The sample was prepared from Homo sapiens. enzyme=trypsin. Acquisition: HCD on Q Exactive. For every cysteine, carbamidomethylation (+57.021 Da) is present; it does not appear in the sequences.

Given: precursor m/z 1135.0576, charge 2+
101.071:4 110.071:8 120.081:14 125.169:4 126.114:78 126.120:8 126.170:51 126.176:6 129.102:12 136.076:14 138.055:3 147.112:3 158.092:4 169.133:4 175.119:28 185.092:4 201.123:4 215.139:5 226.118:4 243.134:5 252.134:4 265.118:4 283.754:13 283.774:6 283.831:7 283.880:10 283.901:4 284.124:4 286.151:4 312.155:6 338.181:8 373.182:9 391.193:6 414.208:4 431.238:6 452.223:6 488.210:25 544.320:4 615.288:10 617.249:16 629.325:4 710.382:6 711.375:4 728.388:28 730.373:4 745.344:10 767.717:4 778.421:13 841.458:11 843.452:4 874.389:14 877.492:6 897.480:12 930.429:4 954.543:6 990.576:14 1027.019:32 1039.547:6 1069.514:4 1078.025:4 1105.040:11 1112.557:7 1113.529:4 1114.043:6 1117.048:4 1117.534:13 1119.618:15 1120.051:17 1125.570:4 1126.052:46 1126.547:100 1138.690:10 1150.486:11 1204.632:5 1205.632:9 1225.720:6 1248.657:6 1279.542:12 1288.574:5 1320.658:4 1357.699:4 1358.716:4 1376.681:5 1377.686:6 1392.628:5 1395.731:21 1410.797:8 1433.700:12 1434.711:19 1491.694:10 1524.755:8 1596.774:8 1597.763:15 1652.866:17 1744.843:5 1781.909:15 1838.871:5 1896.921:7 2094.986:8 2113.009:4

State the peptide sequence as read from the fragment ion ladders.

The precursor at m/z 1135.0576 with charge 2+ has a neutral mass of 2268.101 Da.

Here is the y series, read from the C-terminus and starting from water plus a proton (19.018):
y1 175.119: +156.101 = R
y3 431.238: +256.119 = maybe Q + Q
y4 544.320: +113.082 = L/I
y6 778.421: +234.101 = a gap consistent with A + Y, or F + S, or H + P
y7 877.492: +99.071 = V
y8 990.576: +113.084 = L/I
y9 1119.618: +129.042 = E
y10 1248.657: +129.039 = E
y11 1395.731: +147.074 = F
y12 1524.755: +129.024 = E
y13 1652.866: +128.111 = K
y14 1781.909: +129.043 = E
y15 1896.921: +115.012 = D
Intact peptide (MH+) less the final y ion: 372.19 = residues not identified by this step

The b-ion series, read from the N-terminus, with a start of 1.007 (one proton):
b 373.182: +372.175 = maybe W + W
b 488.210: +115.028 = D
b 617.249: +129.039 = E
b 745.344: +128.095 = K
b 874.389: +129.045 = E
b 1150.486: +276.097 = a gap consistent with E + F, or E + M(+15.99)
b 1279.542: +129.056 = E
b 1392.628: +113.086 = L/I
b 1491.694: +99.066 = V
b 1838.871: +347.177 = residues not identified by this step
b 2094.986: +256.115 = maybe Q + Q
Step from the final b ion to the whole peptide (MH+ - H2O): 156.11 = R

These steps get as far as <gap 372.175>DEKEFEELV<gap 234.101>L<gap 256.115>R, leaving the gaps open. Mass does not tell L from I, so L stands for either.

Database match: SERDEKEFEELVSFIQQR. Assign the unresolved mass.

372.175 Da is SER, whose residues add up to 372.176.
234.101 Da is SF, whose residues add up to 234.100.
256.115 Da is QQ, whose residues add up to 256.117.
Whole peptide: calculated 2268.102 Da, measured 2268.101.

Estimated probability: 99%
Peak labels: p-NH3²⁺ (1126.547), p-H2O²⁺ (1126.052), y16²⁺ (1027.019), y1 (175.119), b4 (488.210), y11 (1395.731), y13 (1652.866), b5 (617.249), y14 (1781.909), y9 (1119.618), y8 (990.576), b7 (874.389), imm F (120.081), y6 (778.421), b10 (1279.542), b9 (1150.486), b12 (1491.694), b6 (745.344), b3 (373.182), y12 (1524.755), b17 (2094.986), y15 (1896.921), y3 (431.238), y7 (877.492), y10 (1248.657), b15 (1838.871), int. EL (243.134), int. EL-CO (215.139), b11 (1392.628), y2-NH3 (286.151), y4 (544.320), y1-NH3 (158.092), imm Q (101.071), y3-NH3 (414.208)